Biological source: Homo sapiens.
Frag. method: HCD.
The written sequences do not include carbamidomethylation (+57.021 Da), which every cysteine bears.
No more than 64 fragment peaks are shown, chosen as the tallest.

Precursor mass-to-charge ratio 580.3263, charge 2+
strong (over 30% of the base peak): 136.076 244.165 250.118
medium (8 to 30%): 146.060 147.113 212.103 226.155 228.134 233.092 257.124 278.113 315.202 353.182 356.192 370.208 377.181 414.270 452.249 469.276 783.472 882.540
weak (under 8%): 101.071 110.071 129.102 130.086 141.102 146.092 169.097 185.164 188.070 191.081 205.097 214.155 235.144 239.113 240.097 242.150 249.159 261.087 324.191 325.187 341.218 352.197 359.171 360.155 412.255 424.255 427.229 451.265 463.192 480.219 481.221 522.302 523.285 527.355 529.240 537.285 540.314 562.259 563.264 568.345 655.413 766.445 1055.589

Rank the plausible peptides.
NYVQQIVAPK, probability 99%

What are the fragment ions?
101.071 -> imm. Q, 129.102 -> y(1)-H2O, 130.086 -> y(1)-NH3, 136.076 -> imm. Y, 141.102 -> int. AP-CO, 147.113 -> y(1), 169.097 -> int. AP, 214.155 -> int. QI-CO, 226.155 -> y(2)-H2O, 228.134 -> int. VQ, 242.150 -> int. QI, 244.165 -> y(2), 250.118 -> a(2), 257.124 -> int. QQ, 261.087 -> b(2)-NH3, 278.113 -> b(2), 315.202 -> y(3), 341.218 -> int. QIV, 356.192 -> int. VQQ, 359.171 -> b(3)-H2O, 360.155 -> b(3)-NH3, 370.208 -> int. QQI, 377.181 -> b(3), 412.255 -> int. QIVA, 414.270 -> y(4), 469.276 -> int. VQQI, 527.355 -> y(5), 655.413 -> y(6), 766.445 -> y(7)-NH3, 783.472 -> y(7), 882.540 -> y(8)

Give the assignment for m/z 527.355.
m/z 527.355 is labelled y(5), which refers to the last 5 residues (IVAPK), charge 1+.

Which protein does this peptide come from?
Aminopeptidase B (RNPEP, Q9H4A4), residues 639 to 648.

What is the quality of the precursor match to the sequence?
The theoretical m/z is 580.3271, which gives an error of -1.4 ppm.